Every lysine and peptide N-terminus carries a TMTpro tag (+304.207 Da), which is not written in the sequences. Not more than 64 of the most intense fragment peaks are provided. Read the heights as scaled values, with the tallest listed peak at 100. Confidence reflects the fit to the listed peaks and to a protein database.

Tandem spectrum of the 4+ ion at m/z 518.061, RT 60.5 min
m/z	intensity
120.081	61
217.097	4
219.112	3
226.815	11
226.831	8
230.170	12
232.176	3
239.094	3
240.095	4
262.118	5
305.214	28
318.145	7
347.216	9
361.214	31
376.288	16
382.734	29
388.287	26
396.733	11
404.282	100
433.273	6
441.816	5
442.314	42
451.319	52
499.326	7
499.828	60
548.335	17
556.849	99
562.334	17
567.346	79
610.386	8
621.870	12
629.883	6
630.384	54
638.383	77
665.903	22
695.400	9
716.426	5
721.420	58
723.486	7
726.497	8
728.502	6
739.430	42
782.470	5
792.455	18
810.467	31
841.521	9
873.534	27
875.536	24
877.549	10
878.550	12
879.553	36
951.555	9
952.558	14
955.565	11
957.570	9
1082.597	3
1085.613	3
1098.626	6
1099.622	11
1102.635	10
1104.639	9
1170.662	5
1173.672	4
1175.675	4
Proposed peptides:
1) VYATAFNDKK, firm, 99%
PTMs: only the fixed ones | Molecular formula: C77[13C]21H156N16[15N]6O25 | Matched intensity: 67% | Bond coverage: 9 of 9 | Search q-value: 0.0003 | Organism: Bdellovibrio bacteriovorus | Neutral mass: 2068.215 Da
Annotated peaks:
120.081	61	immonium F
217.097	4	?
219.112	3	internal AF
226.815	11	?
226.831	8	?
230.170	12	?
232.176	3	?
239.094	3	?
240.095	4	?
262.118	5	internal FN
305.214	28	intact tag
318.145	7	?
347.216	9	?
361.214	31	?
376.288	16	a1
382.734	29	?
388.287	26	?
396.733	11	?
404.282	100	b1
433.273	6	?
441.816	5	?
442.314	42	y2 2+
451.319	52	y1
499.326	7	?
499.828	60	y3 2+
548.335	17	y4-NH3 2+
556.849	99	y4 2+
562.334	17	?
567.346	79	b2
610.386	8	a3
621.870	12	y5-NH3 2+
629.883	6	?
630.384	54	y5 2+
638.383	77	b3
665.903	22	y6 2+
695.400	9	?
716.426	5	y7 2+
721.420	58	b4-H2O
723.486	7	?
726.497	8	?
728.502	6	?
739.430	42	b4
782.470	5	a5
792.455	18	b5-H2O
810.467	31	b5
841.521	9	?
873.534	27	?
875.536	24	?
877.549	10	?
878.550	12	?
879.553	36	?
951.555	9	?
952.558	14	?
955.565	11	?
957.570	9	?
1082.597	3	?
1085.613	3	?
1098.626	6	?
1099.622	11	?
1102.635	10	?
1104.639	9	?
1170.662	5	?
1173.672	4	?
1175.675	4	?

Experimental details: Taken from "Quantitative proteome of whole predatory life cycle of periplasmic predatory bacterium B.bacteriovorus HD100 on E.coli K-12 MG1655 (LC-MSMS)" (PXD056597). Derived from Bdellovibrio bacteriovorus HD100. Conditions of this sample: strain: HD100 and K-12 MG1655; material: cell pellet; genotype: wild type; medium: Ca/HEPES buffer. Protease for the digest: trypsin. Spectra from Orbitrap Fusion Lumos.